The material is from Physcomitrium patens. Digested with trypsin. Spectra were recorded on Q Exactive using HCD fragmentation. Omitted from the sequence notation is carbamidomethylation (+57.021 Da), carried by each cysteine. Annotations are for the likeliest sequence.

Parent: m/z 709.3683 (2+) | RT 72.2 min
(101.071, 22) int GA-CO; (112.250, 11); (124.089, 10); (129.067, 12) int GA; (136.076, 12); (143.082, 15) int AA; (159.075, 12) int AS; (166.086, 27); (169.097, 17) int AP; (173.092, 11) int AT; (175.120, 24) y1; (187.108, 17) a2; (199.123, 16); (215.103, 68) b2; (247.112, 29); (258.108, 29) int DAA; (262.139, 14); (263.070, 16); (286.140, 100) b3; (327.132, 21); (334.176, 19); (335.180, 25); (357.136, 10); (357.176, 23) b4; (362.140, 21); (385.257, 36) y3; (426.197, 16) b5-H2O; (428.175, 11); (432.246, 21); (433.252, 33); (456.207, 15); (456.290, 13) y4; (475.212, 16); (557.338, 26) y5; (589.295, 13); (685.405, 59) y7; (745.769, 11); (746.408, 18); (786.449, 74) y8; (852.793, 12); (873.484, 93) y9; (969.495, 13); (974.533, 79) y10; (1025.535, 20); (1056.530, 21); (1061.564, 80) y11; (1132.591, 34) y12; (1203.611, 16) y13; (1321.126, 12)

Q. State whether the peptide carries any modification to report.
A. No reportable modification.

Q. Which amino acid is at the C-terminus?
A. R, that is, arginine.

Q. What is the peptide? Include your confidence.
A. VDAASTSTGATAPIR [99%]

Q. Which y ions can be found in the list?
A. y1, y3, y4, y5, y7, y8, y9, y10, y11, y12 and y13.

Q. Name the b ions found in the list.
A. b2, b3 and b4.

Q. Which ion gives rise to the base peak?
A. Peak at m/z 286.140, assigned b3: the first 3 residues (VDA), charge 1+.